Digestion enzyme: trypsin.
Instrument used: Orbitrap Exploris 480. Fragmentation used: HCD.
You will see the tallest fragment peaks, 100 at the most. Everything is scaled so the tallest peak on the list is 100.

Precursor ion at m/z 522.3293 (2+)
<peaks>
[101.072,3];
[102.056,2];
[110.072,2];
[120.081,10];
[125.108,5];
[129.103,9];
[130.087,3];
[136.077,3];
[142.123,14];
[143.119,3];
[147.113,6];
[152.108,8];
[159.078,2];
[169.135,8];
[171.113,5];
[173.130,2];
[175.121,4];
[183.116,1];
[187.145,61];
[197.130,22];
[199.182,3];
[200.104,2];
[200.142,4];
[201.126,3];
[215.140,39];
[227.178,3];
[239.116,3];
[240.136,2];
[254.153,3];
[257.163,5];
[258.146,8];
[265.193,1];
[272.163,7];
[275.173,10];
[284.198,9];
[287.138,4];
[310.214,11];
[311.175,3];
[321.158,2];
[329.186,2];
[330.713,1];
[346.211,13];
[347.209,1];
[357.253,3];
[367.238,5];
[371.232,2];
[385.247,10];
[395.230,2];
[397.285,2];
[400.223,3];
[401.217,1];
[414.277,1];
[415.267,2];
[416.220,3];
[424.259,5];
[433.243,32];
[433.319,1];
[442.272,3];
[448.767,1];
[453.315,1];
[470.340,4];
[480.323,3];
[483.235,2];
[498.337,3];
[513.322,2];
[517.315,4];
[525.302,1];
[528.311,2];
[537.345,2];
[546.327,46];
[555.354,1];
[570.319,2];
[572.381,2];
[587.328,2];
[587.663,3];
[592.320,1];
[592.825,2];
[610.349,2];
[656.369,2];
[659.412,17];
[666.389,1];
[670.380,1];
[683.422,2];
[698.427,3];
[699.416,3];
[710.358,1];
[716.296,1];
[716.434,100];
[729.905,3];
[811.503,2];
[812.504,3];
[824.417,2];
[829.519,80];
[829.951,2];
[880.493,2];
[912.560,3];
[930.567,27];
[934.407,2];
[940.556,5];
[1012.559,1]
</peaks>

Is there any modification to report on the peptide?
No modification to report.

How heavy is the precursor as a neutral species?
1042.644 Da [(m/z − 1.00728) × 2].

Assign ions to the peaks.
m/z 716.434: y7+
m/z 829.519: y8+
m/z 187.145: a2+
m/z 546.327: y5+
m/z 215.140: b2+
m/z 433.243: y4+
m/z 930.567: y9+
m/z 197.130: b2-H2O+
m/z 659.412: y6+
m/z 346.211: y3+
m/z 310.214: b3-H2O+
m/z 385.247: b4+
m/z 275.173: y2+
m/z 284.198: int LGI
m/z 129.103: y1-H2O+
m/z 258.146: y2-NH3+
m/z 272.163: int TLG
m/z 147.113: y1+
m/z 171.113: int LG
m/z 367.238: b4-H2O+
m/z 257.163: y2-H2O+
m/z 470.340: a5+
m/z 287.138: int SAQ
m/z 254.153: int TLG-H2O
m/z 101.072: imm(Q)
m/z 912.560: y9-H2O+
m/z 480.323: b5-H2O+
m/z 400.223: int LSAQ
m/z 357.253: a4+
m/z 227.178: int IL
m/z 130.087: y1-NH3+
m/z 201.126: int LS
m/z 143.119: int LG-CO
m/z 498.337: b5+
m/z 698.427: y7-H2O+
m/z 199.182: int IL-CO
m/z 416.220: y4-NH3+
m/z 371.232: int GILS
m/z 513.322: precursor-H2O++
m/z 200.104: int AQ
m/z 811.503: y8-H2O+
m/z 329.186: y3-NH3+
m/z 159.078: int SA
m/z 415.267: y8++
m/z 397.285: int LGIL
m/z 173.130: int LS-CO
m/z 183.116: int LS-H2O

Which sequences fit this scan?
1) LTLGILSAQK [0.99]

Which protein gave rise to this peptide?
HEPN (DEACI_0238, A0A8S0WDW1), residues 4 to 13.